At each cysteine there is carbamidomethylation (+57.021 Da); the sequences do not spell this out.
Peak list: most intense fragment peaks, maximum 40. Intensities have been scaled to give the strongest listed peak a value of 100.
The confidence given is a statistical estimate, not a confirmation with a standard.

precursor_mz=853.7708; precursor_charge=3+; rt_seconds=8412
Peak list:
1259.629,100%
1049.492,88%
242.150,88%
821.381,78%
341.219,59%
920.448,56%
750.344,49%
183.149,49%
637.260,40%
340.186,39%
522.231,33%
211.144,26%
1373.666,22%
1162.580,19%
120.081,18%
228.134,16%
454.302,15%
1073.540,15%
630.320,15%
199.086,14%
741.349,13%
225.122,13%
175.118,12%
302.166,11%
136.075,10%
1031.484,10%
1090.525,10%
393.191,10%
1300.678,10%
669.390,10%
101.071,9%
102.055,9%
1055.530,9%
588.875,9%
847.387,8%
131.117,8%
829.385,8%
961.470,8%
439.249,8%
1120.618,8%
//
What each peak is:
  175.118 y1 +R
  393.191 y3 +MS
  522.231 y4 +E
  637.260 y5 +D
  750.344 y6 +I
  821.381 y7 +A
  920.448 y8 +V
  1049.492 y9 +E
  1162.580 y10 +I
  1259.629 y11 +P
  630.320 y11^2
  1373.666 y12 +N
  242.150 b2 +IQ
  341.219 b3 +V
  454.302 b4 +I
  669.390 b6 +SQ
  1073.540 b10
  1300.678 b12 +LN
  1031.484 y9-H2O
  225.122 b2-NH3
  1055.530 b10-H2O
  183.149 internal-PI-CO
  211.144 internal-PI
  228.134 internal-QV
  340.186 internal-PIE
  101.071 imm. Q
  102.055 imm. E
Candidate: IQVISQSSTELNPIEVAIDEMSR (99%)
Modified residues: none | Formula: C108H183N29O40S | Monoisotopic mass: 2558.2898 Da | Share of listed intensity explained: 87% | Bonds covered: 16 of 22 | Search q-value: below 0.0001 | Protein: Dedicator of cytokinesis protein 10 (Dock10, Q8BZN6) | Neutral mass: 2558.291 Da | Order taken from the database: I1-Q2, S5-Q6, S7-E10, M21-S22

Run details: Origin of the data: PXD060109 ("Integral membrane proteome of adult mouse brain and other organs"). Sample: Mus musculus. Cleavage enzyme: trypsin.